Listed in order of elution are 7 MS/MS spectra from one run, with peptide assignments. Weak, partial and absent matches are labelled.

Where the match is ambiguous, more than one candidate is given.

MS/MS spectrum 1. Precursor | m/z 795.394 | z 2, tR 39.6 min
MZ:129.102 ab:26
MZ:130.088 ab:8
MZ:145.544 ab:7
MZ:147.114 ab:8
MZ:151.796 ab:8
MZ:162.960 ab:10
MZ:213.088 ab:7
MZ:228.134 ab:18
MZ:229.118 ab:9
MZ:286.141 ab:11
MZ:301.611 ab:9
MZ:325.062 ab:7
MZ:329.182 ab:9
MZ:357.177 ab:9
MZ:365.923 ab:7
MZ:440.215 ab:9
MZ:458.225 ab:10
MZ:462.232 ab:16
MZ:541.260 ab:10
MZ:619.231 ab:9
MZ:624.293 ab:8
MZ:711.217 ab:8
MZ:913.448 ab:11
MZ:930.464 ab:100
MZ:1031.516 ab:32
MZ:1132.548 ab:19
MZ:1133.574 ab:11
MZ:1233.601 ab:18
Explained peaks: 147.11 is y1 +K; 462.23 is y4 +SNN; 930.46 is y8; 1031.52 is y9 +T; 1132.55 is y10 +T; 1233.60 is y11 +T; 228.13 is b3 +AGV; 357.18 is b4 +E; 458.23 is b5 +T; 129.10 is y1-H2O; 130.09 is y1-NH3; 913.45 is y8-NH3; 440.22 is b5-H2O; 541.26 is b6-H2O; 329.18 is a4; 213.09 is internal PS[+27.9949]; 229.12 is internal VE; 286.14 is internal GVE
Leading candidate: AGVETTTPS[+27.9949]KQSNNK
Conf.: 50%
Other contenders: AGVETTTPSK[+27.9949]QSNNK - 30%; another sequence or form - 20%
These differ only in where the modification sits.

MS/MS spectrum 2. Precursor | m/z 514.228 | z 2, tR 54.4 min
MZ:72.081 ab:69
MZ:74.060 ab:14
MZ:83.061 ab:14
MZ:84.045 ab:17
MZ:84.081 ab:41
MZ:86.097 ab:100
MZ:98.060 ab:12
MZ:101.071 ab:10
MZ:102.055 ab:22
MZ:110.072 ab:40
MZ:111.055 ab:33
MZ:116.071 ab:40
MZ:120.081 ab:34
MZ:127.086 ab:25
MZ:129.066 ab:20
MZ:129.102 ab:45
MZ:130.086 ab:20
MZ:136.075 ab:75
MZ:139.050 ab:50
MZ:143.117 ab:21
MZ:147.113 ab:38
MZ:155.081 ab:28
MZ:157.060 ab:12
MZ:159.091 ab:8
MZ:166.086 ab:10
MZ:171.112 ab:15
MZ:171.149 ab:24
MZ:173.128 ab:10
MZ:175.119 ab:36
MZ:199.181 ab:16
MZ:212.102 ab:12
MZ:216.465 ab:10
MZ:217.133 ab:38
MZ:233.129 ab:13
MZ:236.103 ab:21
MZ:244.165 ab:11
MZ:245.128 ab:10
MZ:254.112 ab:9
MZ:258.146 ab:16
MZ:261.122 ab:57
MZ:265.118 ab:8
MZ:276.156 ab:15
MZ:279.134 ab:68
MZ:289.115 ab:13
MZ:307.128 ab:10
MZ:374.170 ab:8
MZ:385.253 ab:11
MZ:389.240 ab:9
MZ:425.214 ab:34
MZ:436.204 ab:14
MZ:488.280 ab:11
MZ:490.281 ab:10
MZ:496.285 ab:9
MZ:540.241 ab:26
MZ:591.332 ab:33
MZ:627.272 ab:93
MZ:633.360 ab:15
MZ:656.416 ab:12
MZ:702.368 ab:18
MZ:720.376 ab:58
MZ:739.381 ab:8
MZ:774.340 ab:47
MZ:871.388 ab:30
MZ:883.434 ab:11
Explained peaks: 175.12 is y1 +R; 425.21 is y3 +SY; 540.24 is y4 +D; 627.27 is y5 +S; 774.34 is y6 +F; 871.39 is y7 +P; 436.20 is y7^2; 157.06 is b2 +[+42.0106]-GG; 254.11 is b3 +P; 139.05 is b2-H2O; 236.10 is b3-H2O; 129.07 is a2; 120.08 is imm(F); 136.08 is imm(Y)
Leading candidate: [+42.0106]-GGPFSDSYR
Conf.: 85%
Other contenders: another sequence or form - 15%
Molecular formula: C45H62N12O16
Bonds covered: 6 of 8
Order not shown by the fragments: G1-G2, S7-Y8

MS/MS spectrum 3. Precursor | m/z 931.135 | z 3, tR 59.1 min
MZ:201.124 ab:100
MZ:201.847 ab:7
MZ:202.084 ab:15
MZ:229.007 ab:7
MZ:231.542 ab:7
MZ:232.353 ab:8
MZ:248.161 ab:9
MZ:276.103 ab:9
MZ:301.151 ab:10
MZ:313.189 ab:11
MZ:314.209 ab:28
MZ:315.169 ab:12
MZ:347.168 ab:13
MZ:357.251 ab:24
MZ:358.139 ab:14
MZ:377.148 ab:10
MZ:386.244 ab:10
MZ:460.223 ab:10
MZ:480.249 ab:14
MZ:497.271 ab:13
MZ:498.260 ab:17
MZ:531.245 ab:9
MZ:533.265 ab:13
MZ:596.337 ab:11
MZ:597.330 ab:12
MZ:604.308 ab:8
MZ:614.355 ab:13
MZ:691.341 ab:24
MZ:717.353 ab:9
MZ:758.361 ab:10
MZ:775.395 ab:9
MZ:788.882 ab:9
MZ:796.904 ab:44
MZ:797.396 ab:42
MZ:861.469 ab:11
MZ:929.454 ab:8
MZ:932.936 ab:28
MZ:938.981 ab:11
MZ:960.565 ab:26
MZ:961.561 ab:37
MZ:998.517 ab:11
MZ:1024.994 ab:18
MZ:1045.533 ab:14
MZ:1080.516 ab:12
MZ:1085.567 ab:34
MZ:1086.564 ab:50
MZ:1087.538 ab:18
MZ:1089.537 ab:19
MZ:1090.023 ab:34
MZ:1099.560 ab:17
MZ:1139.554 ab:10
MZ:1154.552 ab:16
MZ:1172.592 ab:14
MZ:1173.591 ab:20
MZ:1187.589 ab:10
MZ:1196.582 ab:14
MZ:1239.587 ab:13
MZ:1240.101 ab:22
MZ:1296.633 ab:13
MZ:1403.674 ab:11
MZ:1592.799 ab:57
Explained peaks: 357.25 is y3 +PLK; 1592.80 is y13; 796.90 is y13^2; 938.98 is y16^2 +NAV; 1024.99 is y18^2 +GD; 1089.54 is y19^2 +E; 1239.59 is y22^2 +SNV; 201.12 is b2 +SL; 314.21 is b3 +L; 614.36 is b6 +SNV; 1296.63 is b13; 1080.52 is y19-H2O^2; 497.27 is b5-H2O; 498.26 is b5-NH3; 596.34 is b6-H2O; 597.33 is b6-NH3; 301.15 is internal SNV; 315.17 is internal LSN; 358.14 is internal GDNA
Leading candidate: SLLSNVEGDNAVPM[+15.9949]QH[+15.9949]NNRPTQPLK
Conf.: 15%
Other contenders: SLLSNVEGDNAVPM[+15.9949]QHNNRP[+15.9949]TQPLK - 10%; SLLSNVEGDNAVP[+15.9949]M[+15.9949]QHNNRPTQPLK - 10%; another sequence or form - 65%
These differ only in where the modification sits.

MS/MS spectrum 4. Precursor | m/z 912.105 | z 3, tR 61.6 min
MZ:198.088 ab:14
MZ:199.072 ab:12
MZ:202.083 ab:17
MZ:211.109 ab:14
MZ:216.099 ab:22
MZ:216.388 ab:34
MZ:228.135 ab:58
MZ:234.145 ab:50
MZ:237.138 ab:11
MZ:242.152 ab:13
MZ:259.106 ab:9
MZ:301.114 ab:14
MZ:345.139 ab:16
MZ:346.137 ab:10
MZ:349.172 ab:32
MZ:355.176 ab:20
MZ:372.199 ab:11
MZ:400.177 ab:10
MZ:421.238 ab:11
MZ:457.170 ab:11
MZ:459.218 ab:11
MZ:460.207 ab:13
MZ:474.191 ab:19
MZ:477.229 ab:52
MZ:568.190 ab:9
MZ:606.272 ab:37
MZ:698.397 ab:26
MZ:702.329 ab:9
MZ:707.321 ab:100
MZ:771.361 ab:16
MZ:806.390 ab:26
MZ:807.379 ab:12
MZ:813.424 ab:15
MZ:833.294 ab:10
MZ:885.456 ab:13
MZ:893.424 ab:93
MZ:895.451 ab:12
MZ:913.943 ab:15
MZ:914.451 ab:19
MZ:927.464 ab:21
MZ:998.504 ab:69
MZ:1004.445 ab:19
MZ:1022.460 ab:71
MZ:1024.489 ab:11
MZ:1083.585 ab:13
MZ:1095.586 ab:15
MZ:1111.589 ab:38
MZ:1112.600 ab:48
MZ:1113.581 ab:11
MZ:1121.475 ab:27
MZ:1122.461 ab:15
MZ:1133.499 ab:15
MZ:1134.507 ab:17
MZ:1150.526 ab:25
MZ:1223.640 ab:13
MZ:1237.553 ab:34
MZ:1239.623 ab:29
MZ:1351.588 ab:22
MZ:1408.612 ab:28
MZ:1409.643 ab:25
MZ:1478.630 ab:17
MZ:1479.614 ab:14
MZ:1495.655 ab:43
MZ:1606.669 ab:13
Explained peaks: 234.15 is y2 +SK; 349.17 is y3 +D; 477.23 is y4 +Q; 606.27 is y5 +E; 707.32 is y6 +T; 806.39 is y7 +V; 893.42 is y8 +S; 1022.46 is y9 +E; 1150.53 is y10 +Q; 1237.55 is y11 +S; 1351.59 is y12 +N; 1408.61 is y13 +G; 1495.66 is y14 +S; 228.14 is b2 +VQ; 698.40 is b5 +WK[+57.0215]V; 813.42 is b6 +D; 927.46 is b7 +N; 998.50 is b8 +A; 1111.59 is b9 +L; 459.22 is y4-H2O; 460.21 is y4-NH3; 1004.45 is y9-H2O; 1133.50 is y10-NH3; 1478.63 is y14-NH3; 1606.67 is y15-NH3; 211.11 is b2-NH3; 198.09 is internal QS-H2O; 202.08 is internal NS; 216.10 is internal QS; 242.15 is internal LQ; 301.11 is internal DNA; 345.14 is internal SQE; 346.14 is internal SGNS; 1112.60 is b9 13C; 1134.51 is y10-NH3 13C
Leading candidate: VQWK[+57.0215]VDNALQSGNSQESVTEQDSK
Conf.: 70%
Other contenders: another sequence or form - 30%

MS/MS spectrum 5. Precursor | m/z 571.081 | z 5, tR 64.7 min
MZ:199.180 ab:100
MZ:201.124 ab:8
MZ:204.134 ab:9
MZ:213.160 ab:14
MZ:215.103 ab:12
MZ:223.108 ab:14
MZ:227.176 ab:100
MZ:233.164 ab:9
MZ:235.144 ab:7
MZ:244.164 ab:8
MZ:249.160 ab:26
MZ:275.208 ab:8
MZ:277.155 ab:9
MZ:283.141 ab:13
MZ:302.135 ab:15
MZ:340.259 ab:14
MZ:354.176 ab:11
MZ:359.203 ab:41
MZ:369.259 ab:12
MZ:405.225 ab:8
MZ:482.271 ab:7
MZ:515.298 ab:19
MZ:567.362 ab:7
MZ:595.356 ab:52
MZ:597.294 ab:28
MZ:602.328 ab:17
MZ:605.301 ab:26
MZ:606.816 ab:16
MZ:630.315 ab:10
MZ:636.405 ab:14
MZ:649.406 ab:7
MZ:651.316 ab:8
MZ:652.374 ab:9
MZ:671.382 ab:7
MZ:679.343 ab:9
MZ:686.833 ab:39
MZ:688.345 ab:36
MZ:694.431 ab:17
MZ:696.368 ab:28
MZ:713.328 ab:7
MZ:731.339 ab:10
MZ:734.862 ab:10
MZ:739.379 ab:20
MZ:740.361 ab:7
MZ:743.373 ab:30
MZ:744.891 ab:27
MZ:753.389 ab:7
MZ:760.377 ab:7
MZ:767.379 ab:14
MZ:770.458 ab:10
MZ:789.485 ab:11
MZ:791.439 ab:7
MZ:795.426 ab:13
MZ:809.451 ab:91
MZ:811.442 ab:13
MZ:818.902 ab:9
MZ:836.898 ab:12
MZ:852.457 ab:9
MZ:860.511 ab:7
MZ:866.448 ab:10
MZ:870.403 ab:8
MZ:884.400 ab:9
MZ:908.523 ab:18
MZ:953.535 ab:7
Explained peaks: 275.21 is y2 +KK; 636.41 is y5 +TFL; 818.90 is y13^2; 213.16 is b2 +LV; 369.26 is b3 +R; 595.36 is b5 +PE; 694.43 is b6 +V; 809.45 is b7 +D; 405.23 is b7^2; 908.52 is b8 +V; 791.44 is b7-H2O; 567.36 is a5; 482.27 is internal VRPE
Leading candidate: LVRPEVDVM[+15.9949]C[+57.0215]TAFH[+57.0215]DNEETFLKK
Conf.: 15%
Other contenders: LVRPEVDVM[+15.9949]C[+57.0215]TAFHD[+57.0215]NEETFLKK - 5%; LVRPEVDVM[+15.9949]C[+57.0215]TAFHDNEE[+57.0215]TFLKK - 5%; LVRPEVDVM[+15.9949]C[+57.0215]TAFHDNE[+57.0215]ETFLKK - 5%; another sequence or form - 70%
These differ only in where the modification sits.

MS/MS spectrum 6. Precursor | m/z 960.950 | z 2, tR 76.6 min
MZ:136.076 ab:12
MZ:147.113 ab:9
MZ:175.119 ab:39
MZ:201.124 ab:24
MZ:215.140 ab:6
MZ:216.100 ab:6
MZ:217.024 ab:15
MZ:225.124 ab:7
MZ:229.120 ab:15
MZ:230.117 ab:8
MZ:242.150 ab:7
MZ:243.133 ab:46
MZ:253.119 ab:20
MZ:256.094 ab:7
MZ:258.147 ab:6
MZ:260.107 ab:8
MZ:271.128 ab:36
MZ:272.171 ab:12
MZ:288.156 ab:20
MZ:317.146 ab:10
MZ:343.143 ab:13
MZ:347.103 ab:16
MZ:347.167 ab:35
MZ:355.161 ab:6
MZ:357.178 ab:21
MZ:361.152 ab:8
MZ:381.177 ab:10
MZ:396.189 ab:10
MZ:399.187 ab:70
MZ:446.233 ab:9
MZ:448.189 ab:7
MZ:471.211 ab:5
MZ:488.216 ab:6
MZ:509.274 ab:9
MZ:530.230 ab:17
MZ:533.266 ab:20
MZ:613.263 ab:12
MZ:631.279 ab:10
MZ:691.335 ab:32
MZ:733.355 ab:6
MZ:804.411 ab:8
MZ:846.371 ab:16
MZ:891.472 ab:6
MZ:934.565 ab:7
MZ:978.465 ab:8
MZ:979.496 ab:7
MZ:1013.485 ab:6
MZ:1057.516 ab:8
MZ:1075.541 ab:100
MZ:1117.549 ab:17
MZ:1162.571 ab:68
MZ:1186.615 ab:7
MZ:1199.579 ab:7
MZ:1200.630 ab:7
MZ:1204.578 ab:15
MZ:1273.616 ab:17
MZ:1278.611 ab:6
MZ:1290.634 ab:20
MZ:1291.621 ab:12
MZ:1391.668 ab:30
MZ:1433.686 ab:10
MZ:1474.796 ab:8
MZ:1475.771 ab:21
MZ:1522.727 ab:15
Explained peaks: 175.12 is y1 +R; 347.17 is y3 +GD; 446.23 is y4 +V; 533.27 is y5 +S; 691.34 is y7 +SA; 804.41 is y8 +L; 1117.55 is y11 +PS[+27.9949]T; 1204.58 is y12 +S; 1433.69 is y14 +TQ; 229.12 is b2 +DI; 357.18 is b3 +Q; 488.22 is b4 +M; 201.12 is a2; 258.15 is internal ASV; 317.15 is internal TQS; 343.14 is internal QMT-H2O; 361.15 is internal QMT
Leading candidate: DIQMTQSPS[+27.9949]TLSASVGDR
Conf.: 50%
Other contenders: DIQMTQSPST[+27.9949]LSASVGDR - 35%
These differ only in where the modification sits.

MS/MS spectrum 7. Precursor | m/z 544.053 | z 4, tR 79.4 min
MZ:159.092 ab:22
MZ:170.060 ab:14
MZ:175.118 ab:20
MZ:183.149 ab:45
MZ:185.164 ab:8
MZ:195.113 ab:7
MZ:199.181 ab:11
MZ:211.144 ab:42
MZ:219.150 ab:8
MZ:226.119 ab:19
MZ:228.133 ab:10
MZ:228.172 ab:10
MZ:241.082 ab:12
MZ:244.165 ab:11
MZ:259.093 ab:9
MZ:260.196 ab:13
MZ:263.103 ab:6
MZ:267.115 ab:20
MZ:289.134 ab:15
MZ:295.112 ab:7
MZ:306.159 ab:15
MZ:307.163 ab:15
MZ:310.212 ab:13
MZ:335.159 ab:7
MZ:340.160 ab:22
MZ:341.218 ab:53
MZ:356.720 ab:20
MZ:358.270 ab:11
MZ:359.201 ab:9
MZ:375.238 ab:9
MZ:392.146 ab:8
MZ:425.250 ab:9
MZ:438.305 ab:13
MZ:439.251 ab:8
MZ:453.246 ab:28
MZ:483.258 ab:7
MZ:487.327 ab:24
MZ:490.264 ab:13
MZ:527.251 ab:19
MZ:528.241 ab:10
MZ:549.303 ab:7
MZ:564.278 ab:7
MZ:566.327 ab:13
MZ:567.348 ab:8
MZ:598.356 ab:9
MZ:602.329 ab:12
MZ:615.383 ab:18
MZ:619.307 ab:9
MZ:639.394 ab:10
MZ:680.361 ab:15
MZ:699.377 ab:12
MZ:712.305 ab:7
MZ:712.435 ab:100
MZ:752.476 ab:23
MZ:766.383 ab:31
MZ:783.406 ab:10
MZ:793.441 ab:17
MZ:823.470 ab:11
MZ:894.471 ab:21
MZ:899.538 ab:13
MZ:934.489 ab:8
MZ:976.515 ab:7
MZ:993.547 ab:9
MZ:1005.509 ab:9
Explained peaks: 260.20 is y2 +IK; 487.33 is y4 +NL; 244.17 is y4^2; 615.38 is y5 +Q; 712.44 is y6 +P; 356.72 is y6^2; 228.17 is b2 +KV; 375.24 is b3 +F; 490.26 is b4 +D; 619.31 is b5 +E; 766.38 is b6 +F; 894.47 is b7 +K; 598.36 is y5-NH3; 823.47 is y7-H2O; 211.14 is b2-NH3; 310.21 is internal PLV; 340.16 is internal PQN; 341.22 is internal NLI; 392.15 is internal FDE; 438.31 is internal KPLV; 439.25 is internal PLVE; 453.25 is internal PQNL; 566.33 is internal PQNLI
Leading candidate: KVFDEFKPLVEEPQNLIK
Conf.: 99%
Molecular formula: C102H161N23O29
Bonds covered: 10 of 17
Order not shown by the fragments: K1-V2, P8-E12, N15-L16, I17-K18

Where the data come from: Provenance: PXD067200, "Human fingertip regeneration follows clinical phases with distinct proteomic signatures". Origin (species): Homo sapiens. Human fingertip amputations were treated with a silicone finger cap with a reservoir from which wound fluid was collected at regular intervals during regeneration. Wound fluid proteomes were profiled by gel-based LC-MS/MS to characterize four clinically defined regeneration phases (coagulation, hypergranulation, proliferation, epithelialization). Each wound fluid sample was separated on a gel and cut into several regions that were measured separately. Sample details: material: wound fluid; clinical group: fingertip amputation wound; treatment: silicone finger cap. Proteins were cut into peptides with trypsin. The spectra were recorded on Q Exactive HF.